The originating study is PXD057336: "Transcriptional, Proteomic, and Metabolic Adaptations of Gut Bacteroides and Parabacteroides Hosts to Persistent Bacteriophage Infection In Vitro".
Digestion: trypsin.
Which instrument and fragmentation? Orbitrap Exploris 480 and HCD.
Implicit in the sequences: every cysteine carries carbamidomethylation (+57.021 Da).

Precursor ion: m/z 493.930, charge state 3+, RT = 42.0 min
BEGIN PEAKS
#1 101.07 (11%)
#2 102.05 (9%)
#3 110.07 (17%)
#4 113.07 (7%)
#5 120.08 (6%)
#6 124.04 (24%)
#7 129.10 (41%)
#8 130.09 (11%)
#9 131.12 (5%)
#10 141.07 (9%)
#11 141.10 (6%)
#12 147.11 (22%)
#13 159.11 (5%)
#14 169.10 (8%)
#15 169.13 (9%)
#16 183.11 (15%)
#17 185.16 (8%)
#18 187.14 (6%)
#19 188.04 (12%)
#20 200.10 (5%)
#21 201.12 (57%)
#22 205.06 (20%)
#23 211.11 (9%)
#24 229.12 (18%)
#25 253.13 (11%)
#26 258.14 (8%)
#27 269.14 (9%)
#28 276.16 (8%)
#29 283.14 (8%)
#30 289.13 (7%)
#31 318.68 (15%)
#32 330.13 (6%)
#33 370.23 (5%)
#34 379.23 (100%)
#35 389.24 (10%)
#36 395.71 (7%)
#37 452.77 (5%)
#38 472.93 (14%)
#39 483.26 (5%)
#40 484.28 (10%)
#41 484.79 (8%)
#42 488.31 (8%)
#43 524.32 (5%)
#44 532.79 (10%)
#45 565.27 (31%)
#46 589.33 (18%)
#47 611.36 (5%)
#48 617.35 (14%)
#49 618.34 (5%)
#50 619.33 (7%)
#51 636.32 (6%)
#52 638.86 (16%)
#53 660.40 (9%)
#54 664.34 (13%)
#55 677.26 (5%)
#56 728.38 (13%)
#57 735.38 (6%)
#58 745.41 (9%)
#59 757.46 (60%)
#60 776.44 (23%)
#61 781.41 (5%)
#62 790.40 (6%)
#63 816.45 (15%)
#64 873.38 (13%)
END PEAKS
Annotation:
  147.11 y1 +K
  276.16 y2 +E
  389.24 y3 +I
  488.31 y4 +V
  617.35 y5 +E
  745.41 y6 +Q
  816.45 y7 +A
  229.12 b2 +VE
  565.27 b5 +HQA
  283.14 b5++
  664.34 b6 +V
  735.38 b7 +A
  129.10 y1-H2O
  130.09 y1-NH3
  258.14 y2-H2O
  728.38 y6-NH3
  211.11 b2-H2O
  201.12 a2
  101.07 Imm-Q
  102.05 Imm-E
  110.07 Imm-H
Leading candidate: VEHQAVAQEVIEK
How sure: 99%
Elemental formula: C64H106N18O22
Calculated mass: 1478.7729 Da
Explained intensity: 39%
Backbone bonds with an ion: 9 of 12
Observed mass: 1478.768 Da
Residues whose order the peaks leave open: V1-E2, H3-A5